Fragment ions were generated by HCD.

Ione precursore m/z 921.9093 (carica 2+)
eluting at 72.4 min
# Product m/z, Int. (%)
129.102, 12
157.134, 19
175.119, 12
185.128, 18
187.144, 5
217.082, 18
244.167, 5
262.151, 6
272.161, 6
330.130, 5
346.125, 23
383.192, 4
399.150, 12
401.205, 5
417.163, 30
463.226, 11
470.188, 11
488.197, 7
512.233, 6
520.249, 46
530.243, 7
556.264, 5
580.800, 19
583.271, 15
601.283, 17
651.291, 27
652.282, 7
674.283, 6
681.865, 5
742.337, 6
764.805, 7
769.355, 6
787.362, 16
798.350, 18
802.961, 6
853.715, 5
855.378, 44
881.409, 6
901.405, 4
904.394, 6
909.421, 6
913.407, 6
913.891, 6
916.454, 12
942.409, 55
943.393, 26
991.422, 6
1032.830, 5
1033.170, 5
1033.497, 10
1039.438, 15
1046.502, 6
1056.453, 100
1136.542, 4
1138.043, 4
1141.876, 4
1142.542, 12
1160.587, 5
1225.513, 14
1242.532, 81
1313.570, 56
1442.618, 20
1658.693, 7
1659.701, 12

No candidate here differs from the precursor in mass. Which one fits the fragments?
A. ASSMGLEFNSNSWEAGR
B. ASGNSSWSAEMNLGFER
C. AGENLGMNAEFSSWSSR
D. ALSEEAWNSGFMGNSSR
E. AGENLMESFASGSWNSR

D. Matched b and y ions per candidate: 2 for A, 1 for B, 3 for C, 20 for D and 2 for E.

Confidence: very high, 99%
Fragment assignments: 157.134 = a2, 175.119 = y1, 185.128 = b2, 217.082 = internal SE, 244.167 = a3, 262.151 = y2, 272.161 = b3, 330.130 = internal EEA, 346.125 = internal SEE, 383.192 = b4-H2O, 401.205 = b4, 417.163 = internal SEEA, 463.226 = y4, 512.233 = b5-H2O, 520.249 = y5, 530.243 = b5, 583.271 = b6-H2O, 601.283 = b6, 651.291 = y6, 769.355 = b7-H2O, 787.362 = b7, 798.350 = y7, 855.378 = y8, 901.405 = b8, 942.409 = y9, 1056.453 = y10, 1225.513 = y11-NH3, 1242.532 = y11, 1313.570 = y12, 1442.618 = y13, 1658.693 = y15, 1659.701 = y15 isotope